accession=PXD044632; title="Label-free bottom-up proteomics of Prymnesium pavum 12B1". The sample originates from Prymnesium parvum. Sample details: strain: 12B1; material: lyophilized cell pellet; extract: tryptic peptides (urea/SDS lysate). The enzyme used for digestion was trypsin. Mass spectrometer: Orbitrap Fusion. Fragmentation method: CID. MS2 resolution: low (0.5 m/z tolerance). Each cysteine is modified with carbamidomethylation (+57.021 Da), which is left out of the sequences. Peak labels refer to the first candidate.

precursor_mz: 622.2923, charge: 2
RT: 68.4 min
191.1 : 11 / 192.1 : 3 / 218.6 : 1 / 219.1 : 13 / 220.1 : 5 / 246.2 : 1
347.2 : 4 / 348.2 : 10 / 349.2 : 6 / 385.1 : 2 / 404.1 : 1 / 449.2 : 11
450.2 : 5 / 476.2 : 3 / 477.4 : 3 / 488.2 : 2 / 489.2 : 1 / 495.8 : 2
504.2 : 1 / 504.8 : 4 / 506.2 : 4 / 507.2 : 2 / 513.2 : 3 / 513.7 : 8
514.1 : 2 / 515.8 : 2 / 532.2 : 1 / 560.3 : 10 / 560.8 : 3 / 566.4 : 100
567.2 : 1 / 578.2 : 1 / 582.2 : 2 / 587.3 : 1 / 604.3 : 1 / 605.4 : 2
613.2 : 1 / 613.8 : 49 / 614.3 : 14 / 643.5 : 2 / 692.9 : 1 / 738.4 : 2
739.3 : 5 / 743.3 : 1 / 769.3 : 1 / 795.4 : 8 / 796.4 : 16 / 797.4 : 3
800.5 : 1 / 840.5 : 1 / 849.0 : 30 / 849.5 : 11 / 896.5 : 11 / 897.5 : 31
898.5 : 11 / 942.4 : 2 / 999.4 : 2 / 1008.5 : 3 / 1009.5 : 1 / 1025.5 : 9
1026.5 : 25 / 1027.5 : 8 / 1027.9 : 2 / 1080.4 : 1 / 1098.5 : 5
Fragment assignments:
* 191.1 = a2
* 219.1 = b2
* 347.2 = y3
* 348.2 = b3
* 449.2 = b4
* 476.2 = y4
* 506.2 = b5
* 513.2 = y9^2
* 605.4 = y5-18
* 738.4 = y6
* 795.4 = y7
* 896.5 = y8
* 897.5 = b8
* 898.5 = b8 M+1
* 1008.5 = y9-17
* 1009.5 = y9-17 M+1
* 1025.5 = y9
Top candidate: AFETGDFETVK (99%)
PTMs: none; Formula: C56H82N12O20; Theoretical neutral mass: 1242.5768 Da; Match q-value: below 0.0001; Protein: V-type proton ATPase subunit H (AB1Y20_004978, A0AB34J4X6); Protein positions: 370-380; Taxon: Prymnesium parvum; Observed mass: 1242.570 Da; Order not fixed by the main ion series: A1-F2, D6-F7, T9-K11